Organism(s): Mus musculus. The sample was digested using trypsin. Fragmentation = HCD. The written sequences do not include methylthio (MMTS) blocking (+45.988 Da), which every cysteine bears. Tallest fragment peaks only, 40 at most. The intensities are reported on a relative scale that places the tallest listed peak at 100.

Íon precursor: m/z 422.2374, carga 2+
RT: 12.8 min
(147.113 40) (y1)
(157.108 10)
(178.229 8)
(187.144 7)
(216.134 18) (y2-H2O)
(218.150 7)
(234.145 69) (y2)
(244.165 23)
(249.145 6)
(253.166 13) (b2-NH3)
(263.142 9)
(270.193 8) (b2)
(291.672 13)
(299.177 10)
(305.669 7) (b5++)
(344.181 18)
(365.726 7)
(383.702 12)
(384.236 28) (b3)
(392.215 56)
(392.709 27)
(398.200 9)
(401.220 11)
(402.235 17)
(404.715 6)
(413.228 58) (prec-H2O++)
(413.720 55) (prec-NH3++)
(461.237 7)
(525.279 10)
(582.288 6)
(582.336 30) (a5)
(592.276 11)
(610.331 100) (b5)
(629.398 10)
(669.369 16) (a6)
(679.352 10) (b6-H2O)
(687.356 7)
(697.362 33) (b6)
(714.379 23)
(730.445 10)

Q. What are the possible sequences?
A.
#1 LRNPESK (probable, 95%)

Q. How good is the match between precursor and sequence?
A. The mass error is -0.9 ppm, as the calculated m/z is 422.2378.